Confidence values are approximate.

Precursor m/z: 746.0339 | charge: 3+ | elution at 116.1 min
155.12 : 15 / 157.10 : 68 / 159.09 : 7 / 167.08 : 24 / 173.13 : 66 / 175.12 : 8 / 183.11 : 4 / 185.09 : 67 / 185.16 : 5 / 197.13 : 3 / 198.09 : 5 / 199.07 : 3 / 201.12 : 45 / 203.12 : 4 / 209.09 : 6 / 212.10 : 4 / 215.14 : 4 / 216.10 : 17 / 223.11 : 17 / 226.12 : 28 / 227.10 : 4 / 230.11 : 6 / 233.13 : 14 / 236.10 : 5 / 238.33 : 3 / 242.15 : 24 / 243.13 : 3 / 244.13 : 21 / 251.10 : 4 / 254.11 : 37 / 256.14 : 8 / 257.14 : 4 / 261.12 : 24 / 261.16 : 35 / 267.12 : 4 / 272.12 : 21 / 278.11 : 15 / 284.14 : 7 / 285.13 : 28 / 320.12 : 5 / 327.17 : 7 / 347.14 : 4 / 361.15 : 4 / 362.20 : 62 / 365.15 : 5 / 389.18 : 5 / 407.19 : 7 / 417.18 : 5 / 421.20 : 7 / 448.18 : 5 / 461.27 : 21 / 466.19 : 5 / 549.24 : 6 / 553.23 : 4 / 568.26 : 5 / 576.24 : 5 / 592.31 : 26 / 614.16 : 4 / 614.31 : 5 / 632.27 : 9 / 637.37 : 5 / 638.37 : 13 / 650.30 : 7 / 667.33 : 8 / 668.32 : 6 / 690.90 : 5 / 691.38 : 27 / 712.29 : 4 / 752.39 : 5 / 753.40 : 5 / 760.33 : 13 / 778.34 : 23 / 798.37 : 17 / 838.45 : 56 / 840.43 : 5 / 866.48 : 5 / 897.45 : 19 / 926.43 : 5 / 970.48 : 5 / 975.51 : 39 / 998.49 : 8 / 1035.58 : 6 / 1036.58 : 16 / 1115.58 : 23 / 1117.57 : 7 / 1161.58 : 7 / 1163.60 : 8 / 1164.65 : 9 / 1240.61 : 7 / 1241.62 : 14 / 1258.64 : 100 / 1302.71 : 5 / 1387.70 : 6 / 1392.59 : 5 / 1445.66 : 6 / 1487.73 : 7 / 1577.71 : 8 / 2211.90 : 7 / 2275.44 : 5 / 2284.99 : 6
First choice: LSPSSYNTQPWHFVMVTNK - very high, 99%
Modifications: none; Formula: C102H150N26O29S; Theoretical neutral mass: 2235.0783 Da; Explained intensity: 47%; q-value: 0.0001; From protein: Oxygen-insensitive NADPH nitroreductase (rdxA, Q9ZKP7); Residues: 42-60; Neutral mass: 2235.080 Da; Order not shown by the fragments: L1-S2, P3-S4, S5-N7, T8-Q9, N18-K19
Annotation:
261.16,y2
362.20,y3
461.27,y4
592.31,y5
691.38,y6
838.45,y7
975.51,y8
1161.58,y9
1258.64,y10
1487.73,y12
926.43,y15^2
201.12,b2
244.13,y2-NH3
1240.61,y10-H2O
1241.62,y10-NH3
183.11,b2-H2O
173.13,a2
254.11,internal SPS-H2O
272.12,internal SPS
327.17,internal TQP
347.14,internal SYN-H2O
365.15,internal SYN
421.20,internal PWH
466.19,internal SYNT
568.26,internal PWHF
667.33,internal PWHFV
798.37,internal PWHFVM
159.09,imm. W

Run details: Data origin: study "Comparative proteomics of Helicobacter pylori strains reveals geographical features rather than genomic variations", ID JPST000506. Protease for the digest: trypsin.